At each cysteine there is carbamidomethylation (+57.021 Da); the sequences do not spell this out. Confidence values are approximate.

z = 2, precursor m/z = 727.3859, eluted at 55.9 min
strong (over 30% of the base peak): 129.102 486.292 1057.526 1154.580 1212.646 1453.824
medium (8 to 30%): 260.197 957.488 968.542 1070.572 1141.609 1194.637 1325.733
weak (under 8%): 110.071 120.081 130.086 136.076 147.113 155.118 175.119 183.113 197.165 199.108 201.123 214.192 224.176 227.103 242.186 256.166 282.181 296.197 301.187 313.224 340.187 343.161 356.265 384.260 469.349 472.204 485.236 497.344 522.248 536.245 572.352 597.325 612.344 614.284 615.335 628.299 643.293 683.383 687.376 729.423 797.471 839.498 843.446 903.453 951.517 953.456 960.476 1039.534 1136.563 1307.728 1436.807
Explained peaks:
175.119 y(1)
572.352 y(5)
687.376 y(6)
903.453 y(8)
960.476 y(9)
1057.526 y(10)
1154.580 y(11)
201.123 b(2)
1136.563 y(11)-18
183.113 b(2)-18
282.181 b(3)-18
Sequence: VTVPPGSEDGLNLR
Reliability: 99%
Modifications: none; Molecular formula: C62H104N18O22; Cleavages seen: 8 of 13; Observed mass: 1452.757 Da
Probably co-isolated: KIAAINDLEPEIK, 2+, precursor 727.42. Ions: y(1) 147.113, b(2) 242.186, y(2) 260.197, b(3) 313.224, b(4) 384.260, y(4) 486.292, b(5) 497.344, y(5) 615.335, b(8) 839.498, y(7) 843.446, y(8) 957.488, b(9) 968.542, y(9) 1070.572, y(10) 1141.609, b(11) 1194.637, y(11) 1212.646, b(12) 1307.728, y(12) 1325.733

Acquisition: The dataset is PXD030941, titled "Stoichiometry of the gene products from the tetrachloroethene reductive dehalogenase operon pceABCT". Enzyme used for proteolysis: trypsin. The peptides were measured on Orbitrap Exploris 480.